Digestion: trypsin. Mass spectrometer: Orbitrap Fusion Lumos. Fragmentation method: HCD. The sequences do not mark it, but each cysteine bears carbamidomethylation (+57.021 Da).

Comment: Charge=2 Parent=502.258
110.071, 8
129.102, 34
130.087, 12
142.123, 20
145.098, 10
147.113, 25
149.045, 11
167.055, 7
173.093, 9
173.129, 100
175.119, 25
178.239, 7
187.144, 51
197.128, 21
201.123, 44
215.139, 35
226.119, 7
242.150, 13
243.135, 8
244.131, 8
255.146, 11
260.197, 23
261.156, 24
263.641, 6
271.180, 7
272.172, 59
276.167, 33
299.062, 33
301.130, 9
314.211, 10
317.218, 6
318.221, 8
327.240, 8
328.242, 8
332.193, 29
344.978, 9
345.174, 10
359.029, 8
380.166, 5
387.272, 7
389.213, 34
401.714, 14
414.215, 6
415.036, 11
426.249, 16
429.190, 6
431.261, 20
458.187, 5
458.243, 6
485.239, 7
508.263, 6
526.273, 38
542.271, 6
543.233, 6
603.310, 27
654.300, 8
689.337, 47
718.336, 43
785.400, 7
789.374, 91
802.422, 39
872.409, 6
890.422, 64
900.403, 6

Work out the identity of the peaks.
147.113 -> y1+ +K; 261.156 -> y2+ +N; 332.193 -> y3+ +A; 431.261 -> y4+ +V; 603.310 -> y6+ +GD; 718.336 -> y7+ +N[Deamidated]; 789.374 -> y8+ +A; 890.422 -> y9+ +T; 215.139 -> b2+ +IT; 129.102 -> y1-H2O+; 130.087 -> y1-NH3+; 244.131 -> y2-NH3+; 872.409 -> y9-H2O+; 197.128 -> b2-H2O+; 187.144 -> a2+

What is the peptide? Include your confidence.
ITAN[Deamidated]GDVANK
Estimated confidence: 0.99

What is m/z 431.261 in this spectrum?
The m/z 431.261 peak is y4+, meaning the last 4 residues (VANK), charge 1+.

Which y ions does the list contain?
y1, y2, y3, y4, y6, y7, y8 and y9.

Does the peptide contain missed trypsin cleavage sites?
No.